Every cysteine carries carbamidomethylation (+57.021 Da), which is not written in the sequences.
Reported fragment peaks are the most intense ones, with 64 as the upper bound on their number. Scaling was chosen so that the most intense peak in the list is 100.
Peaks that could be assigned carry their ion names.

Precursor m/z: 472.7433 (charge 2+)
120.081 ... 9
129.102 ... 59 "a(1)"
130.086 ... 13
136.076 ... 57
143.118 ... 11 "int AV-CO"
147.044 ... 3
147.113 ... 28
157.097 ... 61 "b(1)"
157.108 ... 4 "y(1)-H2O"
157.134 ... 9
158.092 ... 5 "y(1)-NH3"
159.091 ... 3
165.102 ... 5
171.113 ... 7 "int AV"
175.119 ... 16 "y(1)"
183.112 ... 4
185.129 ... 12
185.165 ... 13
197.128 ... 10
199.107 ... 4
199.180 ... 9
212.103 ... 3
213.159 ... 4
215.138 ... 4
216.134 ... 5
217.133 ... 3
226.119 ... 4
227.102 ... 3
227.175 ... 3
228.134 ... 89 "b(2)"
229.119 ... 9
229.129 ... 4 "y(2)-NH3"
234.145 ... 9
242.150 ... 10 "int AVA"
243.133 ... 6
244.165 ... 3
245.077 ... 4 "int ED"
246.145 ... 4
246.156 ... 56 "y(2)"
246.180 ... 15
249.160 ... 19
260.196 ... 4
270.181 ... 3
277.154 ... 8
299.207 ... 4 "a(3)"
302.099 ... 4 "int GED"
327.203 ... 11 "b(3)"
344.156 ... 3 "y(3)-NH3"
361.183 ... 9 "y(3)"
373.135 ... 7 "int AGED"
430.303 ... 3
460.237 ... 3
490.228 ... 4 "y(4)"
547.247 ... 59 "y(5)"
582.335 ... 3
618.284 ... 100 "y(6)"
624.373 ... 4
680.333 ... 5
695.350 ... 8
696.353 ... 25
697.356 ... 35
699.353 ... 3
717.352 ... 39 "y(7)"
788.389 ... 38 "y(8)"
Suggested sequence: (carb)-LAVAGEDAR (99%)
Mods: carbamylation on the N-terminus
Formula: C38H65N13O15
Monoisotopic mass: 943.4723 Da
Precursor mass error: -0.3 ppm
Bonds covered: 8 of 8
Measured neutral mass: 943.472 Da

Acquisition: The sample material stems from Homo sapiens. Sample conditions: clinical group: histologically normal; time: adult; material: monocytes; extract: basic reversed-phase peptide fractionation; method: basic reversed-phase fractionation, LTQ Orbitrap Elite; fraction: 14. Protease for the digest: trypsin. Fragmented using HCD.